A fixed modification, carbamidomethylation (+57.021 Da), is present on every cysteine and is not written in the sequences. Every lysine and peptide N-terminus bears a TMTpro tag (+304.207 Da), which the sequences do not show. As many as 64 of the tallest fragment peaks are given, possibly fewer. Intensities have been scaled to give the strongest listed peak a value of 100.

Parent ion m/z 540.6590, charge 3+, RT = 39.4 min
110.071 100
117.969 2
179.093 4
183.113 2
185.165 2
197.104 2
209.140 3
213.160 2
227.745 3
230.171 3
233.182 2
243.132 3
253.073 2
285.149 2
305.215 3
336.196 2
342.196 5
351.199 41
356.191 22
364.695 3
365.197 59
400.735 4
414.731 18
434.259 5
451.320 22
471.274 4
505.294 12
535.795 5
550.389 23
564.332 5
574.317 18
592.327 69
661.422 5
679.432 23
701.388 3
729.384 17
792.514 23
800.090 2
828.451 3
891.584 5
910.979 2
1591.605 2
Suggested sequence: EASHVLEVK
Match probability: 99%
Modified residues: only the fixed ones; Formula: C60[13C]14H124N14[15N]4O21; Theoretical neutral mass: 1618.9540 Da; Precursor mass error: +0.8 ppm; Explained intensity: 84%; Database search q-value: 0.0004; Measured neutral mass: 1618.955 Da; Residues whose order the peaks leave open: none
Fragment annotation: 110.071 -> immonium H, 592.327 -> b3, 365.197 -> b4++, 792.514 -> y4, 679.432 -> y3, 550.389 -> y2, 451.320 -> y1, 356.191 -> b4-H2O++, 414.731 -> b5++, 574.317 -> b3-H2O, 729.384 -> b4, 505.294 -> b2, 891.584 -> y5, 564.332 -> a3, 434.259 -> b1, 661.422 -> y3-H2O, 535.795 -> b7++, 471.274 -> b6++, 701.388 -> a4, 828.451 -> b5, 305.215 -> tag ion, 243.132 -> internal LE, 185.165 -> internal VL-CO, 213.160 -> internal VL

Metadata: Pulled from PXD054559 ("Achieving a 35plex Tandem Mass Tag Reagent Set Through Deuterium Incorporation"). Sample: Homo sapiens. Conditions of this sample: material: cells. Peptides were produced with trypsin as the protease. Fragmentation type: HCD.